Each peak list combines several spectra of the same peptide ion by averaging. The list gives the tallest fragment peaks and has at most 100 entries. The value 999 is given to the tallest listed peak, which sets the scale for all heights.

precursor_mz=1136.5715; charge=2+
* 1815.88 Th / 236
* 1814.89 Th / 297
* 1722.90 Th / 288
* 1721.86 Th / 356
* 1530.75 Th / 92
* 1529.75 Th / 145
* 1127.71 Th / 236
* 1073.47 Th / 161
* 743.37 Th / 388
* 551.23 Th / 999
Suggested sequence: KVEGHPYLQFASGDIGDPSVR (tentative, 60%)
Fragment ions:
  551.23 b5
  743.37 y7
  1721.86 y16
  1814.89 b17
  1722.90 y16 isotope
  1127.71 prec-H2O^2
  1815.88 b17 isotope
  1073.47 y11
  1529.75 b14
  1530.75 b14 isotope

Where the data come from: Source organism: Zea mays. The method of fragmentation was HCD. Low-resolution MS/MS; allow 0.5 m/z on fragment masses.